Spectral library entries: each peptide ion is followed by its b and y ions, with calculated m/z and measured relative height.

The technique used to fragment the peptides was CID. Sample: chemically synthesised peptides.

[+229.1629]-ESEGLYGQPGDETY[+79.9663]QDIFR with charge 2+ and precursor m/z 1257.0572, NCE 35
359.213	3	b1
435.271	9	y3
446.245	5	b2
550.298	3	y4
575.287	13	b3
632.309	12	b4
633.756	2	y9^2
662.266	2	y10^2
678.357	3	y5
710.793	1	y11^2
745.393	25	b5
774.822	1	y12^2
803.333	2	y13^2
884.864	2	y14^2
908.456	31	b6
921.387	6	y6
941.406	2	y15^2
965.478	16	b7
969.917	2	y16^2
1022.434	17	y7
1034.438	5	y17^2
1077.954	5	y18^2
1093.536	100	b8
1151.477	9	y8
1190.589	14	b9
1247.611	6	b10
1266.504	6	y9
1323.525	13	y10
1362.637	45	b11
1420.578	80	y11
1491.680	8	b12
1548.637	1	y12
1592.728	3	b13
1605.658	21	y13
1768.721	11	y14
1835.757	1	b14
1881.806	2	y15
1938.827	11	y16
1963.816	3	b15

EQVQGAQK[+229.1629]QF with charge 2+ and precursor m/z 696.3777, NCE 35
258.108	5	b2
294.145	10	y2
357.177	20	b3
425.753	15	y5^2
454.264	5	y6^2
485.235	20	b4
518.293	65	y7^2
542.257	15	b5
549.809	95	b8^2
567.827	65	y8^2
613.294	100	b6
631.856	25	y9^2
651.403	100	y3
741.353	10	b7
779.461	45	y4
850.498	20	y5
907.520	75	y6
1035.578	30	y7
1098.610	20	b8
1134.647	10	y8

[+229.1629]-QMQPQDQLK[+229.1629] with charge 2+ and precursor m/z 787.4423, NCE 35
358.229	12	b1
376.276	11	y1
489.269	20	b2
617.328	85	b3
714.381	1	b4
732.445	7	y4
842.439	4	b5
860.504	3	y5
957.557	100	y6
1085.615	8	y7
1198.609	7	b8
1216.656	13	y8

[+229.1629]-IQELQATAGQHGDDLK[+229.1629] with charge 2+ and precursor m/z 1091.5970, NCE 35
343.254	16	b1
376.276	45	y1
471.313	3	b2
489.360	6	y2
585.309	2	y9^2
604.387	4	y3
671.352	1	y11^2
719.414	1	y4
732.394	2	b12^2
776.435	2	y5
789.907	18	b13^2
791.923	2	y13^2
841.498	2	b5
847.421	100	b14^2
856.444	20	y14^2
903.963	41	b15^2
913.494	96	y6
920.474	22	y15^2
1013.583	65	b7
1041.553	6	y7
1469.755	1	y12
1578.807	19	b13
1693.834	10	b14
1711.881	21	y14
1806.918	26	b15
1839.940	29	y15